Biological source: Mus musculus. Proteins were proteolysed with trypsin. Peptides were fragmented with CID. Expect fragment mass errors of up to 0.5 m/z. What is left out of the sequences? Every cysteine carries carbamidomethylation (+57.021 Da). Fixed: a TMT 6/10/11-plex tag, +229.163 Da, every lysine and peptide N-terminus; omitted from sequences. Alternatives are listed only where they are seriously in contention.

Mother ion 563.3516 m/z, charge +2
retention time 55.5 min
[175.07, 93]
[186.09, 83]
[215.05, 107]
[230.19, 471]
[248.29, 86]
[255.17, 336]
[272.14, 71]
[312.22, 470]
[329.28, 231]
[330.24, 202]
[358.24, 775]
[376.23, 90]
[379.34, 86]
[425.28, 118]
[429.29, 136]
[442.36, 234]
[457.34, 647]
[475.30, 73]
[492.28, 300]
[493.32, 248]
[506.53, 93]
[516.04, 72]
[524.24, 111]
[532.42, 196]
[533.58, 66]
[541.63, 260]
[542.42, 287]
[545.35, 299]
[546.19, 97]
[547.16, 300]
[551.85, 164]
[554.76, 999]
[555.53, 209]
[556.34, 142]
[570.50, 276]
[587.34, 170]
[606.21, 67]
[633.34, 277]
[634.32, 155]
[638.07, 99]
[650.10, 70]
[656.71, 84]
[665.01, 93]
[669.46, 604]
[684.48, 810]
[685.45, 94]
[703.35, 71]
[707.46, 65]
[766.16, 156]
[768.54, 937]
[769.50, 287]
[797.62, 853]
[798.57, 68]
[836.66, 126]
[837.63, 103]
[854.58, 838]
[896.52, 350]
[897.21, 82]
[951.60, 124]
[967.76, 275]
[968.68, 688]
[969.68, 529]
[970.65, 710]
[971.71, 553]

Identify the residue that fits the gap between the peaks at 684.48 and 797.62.
The difference is 113.14, which corresponds to leucine or isoleucine (L/I), residue mass 113.08.

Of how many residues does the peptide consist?
A total of 8 residues.

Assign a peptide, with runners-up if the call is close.
QVLNIGPR
Assignment confidence: 0.99

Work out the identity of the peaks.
{"y1": 175.07, "y2": 272.14, "y3": 329.28, "y4": 442.36, "y5": 556.34, "y6": 669.46, "y7": 768.54, "b1": 358.24, "b2": 457.34, "b3": 570.50, "b4": 684.48, "b5": 797.62, "b6": 854.58, "b7": 951.60, "y3-NH3": 312.22, "y4-NH3": 425.28, "b6-H2O": 836.66, "a2": 429.29, "a3": 542.42, "prec-H2O²⁺": 554.76, "b4 iso1": 685.45, "y7 iso1": 769.50, "b5 iso1": 798.57}

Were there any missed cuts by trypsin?
No.